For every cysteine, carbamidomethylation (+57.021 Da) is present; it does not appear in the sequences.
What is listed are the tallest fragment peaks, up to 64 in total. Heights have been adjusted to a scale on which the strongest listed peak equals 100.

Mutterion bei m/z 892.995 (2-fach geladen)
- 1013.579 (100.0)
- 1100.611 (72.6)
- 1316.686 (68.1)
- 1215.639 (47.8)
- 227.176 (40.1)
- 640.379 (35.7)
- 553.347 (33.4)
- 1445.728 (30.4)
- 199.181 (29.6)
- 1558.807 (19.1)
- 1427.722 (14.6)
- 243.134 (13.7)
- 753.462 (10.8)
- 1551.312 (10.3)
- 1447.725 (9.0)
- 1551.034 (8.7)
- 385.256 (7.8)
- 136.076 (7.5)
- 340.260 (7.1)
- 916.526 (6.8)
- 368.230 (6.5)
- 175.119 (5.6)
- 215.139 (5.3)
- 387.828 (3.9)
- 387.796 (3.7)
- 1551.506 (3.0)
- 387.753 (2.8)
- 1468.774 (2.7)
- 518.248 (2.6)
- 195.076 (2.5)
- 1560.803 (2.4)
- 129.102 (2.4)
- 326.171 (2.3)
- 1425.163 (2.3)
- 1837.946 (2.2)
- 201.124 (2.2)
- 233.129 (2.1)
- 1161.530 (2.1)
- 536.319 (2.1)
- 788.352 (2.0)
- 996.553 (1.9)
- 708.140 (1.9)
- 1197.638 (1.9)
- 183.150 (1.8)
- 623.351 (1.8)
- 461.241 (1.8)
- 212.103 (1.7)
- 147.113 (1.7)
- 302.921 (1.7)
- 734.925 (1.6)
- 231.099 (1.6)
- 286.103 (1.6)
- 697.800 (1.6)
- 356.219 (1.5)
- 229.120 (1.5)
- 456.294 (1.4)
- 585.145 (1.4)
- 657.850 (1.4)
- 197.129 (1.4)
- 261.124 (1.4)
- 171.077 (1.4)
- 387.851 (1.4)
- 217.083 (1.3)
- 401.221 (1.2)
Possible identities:
#1 LLLETDSPYLSPAPLR - 0.99
Elemental formula: C82H133N19O25
Calculated mass: 1783.9720 Da
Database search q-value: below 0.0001
Protein match: Hydrolase, TatD family (FUT82_12840, A0A0B7GZX3)
Precursor neutral mass: 1783.975 Da
Stretches of unproven order: P14-L15
What each peak is:
- 1013.579 (100.0) = y9
- 1100.611 (72.6) = y10
- 1316.686 (68.1) = y12
- 1215.639 (47.8) = y11
- 227.176 (40.1) = b2
- 640.379 (35.7) = y6
- 553.347 (33.4) = y5
- 1445.728 (30.4) = y13
- 199.181 (29.6) = a2
- 1558.807 (19.1) = y14
- 1427.722 (14.6) = y13-18
- 243.134 (13.7) = int LE
- 753.462 (10.8) = y7
- 1551.312 (10.3) = ?
- 1447.725 (9.0) = ?
- 1551.034 (8.7) = ?
- 385.256 (7.8) = y3
- 136.076 (7.5) = imm Y
- 340.260 (7.1) = b3
- 916.526 (6.8) = y8
- 368.230 (6.5) = y3-17
- 175.119 (5.6) = y1
- 215.139 (5.3) = int LE-28
- 387.828 (3.9) = ?
- 387.796 (3.7) = ?
- 1551.506 (3.0) = ?
- 387.753 (2.8) = ?
- 1468.774 (2.7) = ?
- 518.248 (2.6) = ?
- 195.076 (2.5) = ?
- 1560.803 (2.4) = ?
- 129.102 (2.4) = ?
- 326.171 (2.3) = ?
- 1425.163 (2.3) = ?
- 1837.946 (2.2) = ?
- 201.124 (2.2) = int LS
- 233.129 (2.1) = int PY-28
- 1161.530 (2.1) = ?
- 536.319 (2.1) = y5-17
- 788.352 (2.0) = ?
- 996.553 (1.9) = y9-17
- 708.140 (1.9) = ?
- 1197.638 (1.9) = y11-18
- 183.150 (1.8) = ?
- 623.351 (1.8) = y6-17
- 461.241 (1.8) = int SPYL
- 212.103 (1.7) = ?
- 147.113 (1.7) = ?
- 302.921 (1.7) = ?
- 734.925 (1.6) = ?
- 231.099 (1.6) = int ET
- 286.103 (1.6) = ?
- 697.800 (1.6) = ?
- 356.219 (1.5) = int LLE
- 229.120 (1.5) = ?
- 456.294 (1.4) = y4
- 585.145 (1.4) = ?
- 657.850 (1.4) = ?
- 197.129 (1.4) = ?
- 261.124 (1.4) = int PY
- 171.077 (1.4) = ?
- 387.851 (1.4) = ?
- 217.083 (1.3) = int TD
- 401.221 (1.2) = ?

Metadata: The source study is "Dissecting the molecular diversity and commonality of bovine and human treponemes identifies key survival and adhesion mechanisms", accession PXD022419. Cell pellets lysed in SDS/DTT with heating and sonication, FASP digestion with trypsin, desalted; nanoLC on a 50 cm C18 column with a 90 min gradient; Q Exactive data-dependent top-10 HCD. The peptides come from proteins digested with trypsin. MS/MS acquired on Q Exactive.